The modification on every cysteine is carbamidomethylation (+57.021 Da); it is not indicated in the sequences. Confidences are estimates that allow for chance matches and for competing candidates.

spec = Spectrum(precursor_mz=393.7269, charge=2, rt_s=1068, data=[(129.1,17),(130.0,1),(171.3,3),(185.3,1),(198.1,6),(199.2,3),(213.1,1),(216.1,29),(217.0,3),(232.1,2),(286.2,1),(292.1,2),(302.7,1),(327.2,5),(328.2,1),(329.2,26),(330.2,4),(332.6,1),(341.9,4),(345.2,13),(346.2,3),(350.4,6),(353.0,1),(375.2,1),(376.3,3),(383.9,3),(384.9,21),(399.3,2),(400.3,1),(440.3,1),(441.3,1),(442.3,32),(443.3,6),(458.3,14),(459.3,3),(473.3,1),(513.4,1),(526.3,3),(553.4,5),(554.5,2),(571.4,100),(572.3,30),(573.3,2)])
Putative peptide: SKELPGR
P(correct): 99%
PTMs: none
Chemical formula: C33H59N11O11
Calculated monoisotopic mass: 785.4396 Da
Mass error: -0.4 ppm
Cleavages seen: 5 of 6
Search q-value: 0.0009
Protein: Large ribosomal subunit protein uL3 (rplC, A0A7V9ZA23)
Neutral mass: 785.439 Da
Fragment matches:
232.1	y2
329.2	y3
442.3	y4
571.4	y5
350.4	y6(2+)
216.1	b2
345.2	b3
458.3	b4
553.4	y5-18
198.1	b2-18
327.2	b3-18
384.9	parent-18(2+)
443.3	y4+i
459.3	b4+i
554.5	y5-18+i
572.3	y5+i

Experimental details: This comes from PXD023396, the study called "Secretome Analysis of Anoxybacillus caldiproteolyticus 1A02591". Sample: Thermaerobacillus caldiproteolyticus. The sample: strain: 1A02591; material: culture supernatant (secretome); medium: casein medium (0.3% casein, 0.2% yeast extract, artificial seawater, pH 7.5); time: 12 h growth at 55°C; extract: TCA/acetone precipitated proteins, trypsin digest; genome: JAEILW000000000. Peptides were produced with trypsin as the protease. The mass spectrometer used was LTQ Orbitrap Elite, with CID as the fragmentation method. MS2 resolution: low (0.5 m/z tolerance).